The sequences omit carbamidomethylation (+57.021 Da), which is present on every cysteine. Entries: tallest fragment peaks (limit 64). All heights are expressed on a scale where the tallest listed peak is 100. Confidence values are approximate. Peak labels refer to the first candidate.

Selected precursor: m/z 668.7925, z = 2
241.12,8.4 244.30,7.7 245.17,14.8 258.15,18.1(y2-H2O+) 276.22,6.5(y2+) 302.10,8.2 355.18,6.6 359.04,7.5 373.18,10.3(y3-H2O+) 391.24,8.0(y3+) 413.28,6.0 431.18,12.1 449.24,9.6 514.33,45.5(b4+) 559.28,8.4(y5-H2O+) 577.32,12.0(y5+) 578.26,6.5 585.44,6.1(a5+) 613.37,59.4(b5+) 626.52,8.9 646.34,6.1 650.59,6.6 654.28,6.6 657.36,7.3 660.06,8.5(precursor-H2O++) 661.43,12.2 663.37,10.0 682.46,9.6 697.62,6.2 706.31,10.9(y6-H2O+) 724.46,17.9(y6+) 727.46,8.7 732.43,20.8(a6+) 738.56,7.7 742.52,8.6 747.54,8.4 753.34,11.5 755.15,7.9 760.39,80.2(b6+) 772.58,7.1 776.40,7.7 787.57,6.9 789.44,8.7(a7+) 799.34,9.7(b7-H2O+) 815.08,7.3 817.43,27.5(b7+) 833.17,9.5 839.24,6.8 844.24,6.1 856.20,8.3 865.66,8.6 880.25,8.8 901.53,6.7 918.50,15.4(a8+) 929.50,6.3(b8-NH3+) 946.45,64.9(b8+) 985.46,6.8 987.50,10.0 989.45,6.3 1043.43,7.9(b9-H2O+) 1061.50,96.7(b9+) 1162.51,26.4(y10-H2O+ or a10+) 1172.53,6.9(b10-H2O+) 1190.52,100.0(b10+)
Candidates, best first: {"RQNDVFGEDEQ": "confident"}
Theoretical neutral mass: 1335.5691 Da
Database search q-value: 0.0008
Protein match: Rab GDP dissociation inhibitor (GDI1, A0A6J0TM46)
Location: 437-447
Protein's organism: Pogona vitticeps
Measured neutral mass: 1335.570 Da

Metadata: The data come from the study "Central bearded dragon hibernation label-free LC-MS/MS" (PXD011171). Organism(s): Pogona vitticeps. Protease used: trypsin. The instrument was Orbitrap Fusion Lumos. Fragment tolerance: 0.5 m/z.